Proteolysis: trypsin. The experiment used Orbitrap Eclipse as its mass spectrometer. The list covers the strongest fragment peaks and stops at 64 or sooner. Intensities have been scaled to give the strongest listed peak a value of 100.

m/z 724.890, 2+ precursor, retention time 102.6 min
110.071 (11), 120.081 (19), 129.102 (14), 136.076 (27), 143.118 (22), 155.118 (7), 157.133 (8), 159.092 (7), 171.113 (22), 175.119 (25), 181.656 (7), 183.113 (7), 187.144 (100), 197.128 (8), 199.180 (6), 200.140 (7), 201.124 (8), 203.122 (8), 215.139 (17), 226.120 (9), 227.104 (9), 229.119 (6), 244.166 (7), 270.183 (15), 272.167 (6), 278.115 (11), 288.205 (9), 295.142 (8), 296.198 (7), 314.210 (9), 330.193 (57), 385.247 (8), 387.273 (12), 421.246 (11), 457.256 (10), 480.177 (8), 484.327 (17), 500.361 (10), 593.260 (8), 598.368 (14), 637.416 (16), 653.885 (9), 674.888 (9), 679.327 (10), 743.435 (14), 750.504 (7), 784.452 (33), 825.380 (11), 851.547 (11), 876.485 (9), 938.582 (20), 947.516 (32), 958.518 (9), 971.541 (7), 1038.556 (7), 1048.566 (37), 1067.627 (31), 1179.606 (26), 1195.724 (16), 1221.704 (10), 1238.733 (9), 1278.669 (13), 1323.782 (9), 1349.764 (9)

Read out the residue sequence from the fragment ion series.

With a charge of 2+, the precursor at m/z 724.890 amounts to 1447.765 Da as a neutral molecule.

The y series goes from the C-terminus, and its starting value is water plus a proton (19.018):
y1 175.119: +156.101 = R
y2 288.205: +113.086 = L/I
y3 387.273: +99.068 = V
y4 484.327: +97.054 = P
y5 598.368: +114.041 = N
y6 784.452: +186.084 = W
y7 947.516: +163.064 = Y
y8 1048.566: +101.050 = T
y9 1179.606: +131.040 = M
y10 1278.669: +99.063 = V
What is left from the last y ion to MH+: 170.10 = perhaps A + V, or G + L/I (order unknown)

b series read N-terminus first; origin at a proton (1.007):
b2 171.113: +170.106 = perhaps A + V, or G + L/I (order unknown)
b3 270.183: +99.070 = V

Result: [170.106 Da]VMTYWNPVLR, incomplete where a mass is shown. I and L are not distinguished.

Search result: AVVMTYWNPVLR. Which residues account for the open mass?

Gap 170.106 -> AV (170.106)
Total: 1447.765 Da calculated, 1447.765 Da from the precursor.

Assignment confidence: 99%
Matched peaks:
136.076,imm. Y
143.118,a2
159.092,imm. W
171.113,b2
175.119,y1
270.183,b3
288.205,y2
387.273,y3
484.327,y4
598.368,y5
784.452,y6
947.516,y7
1048.566,y8
1179.606,y9
1278.669,y10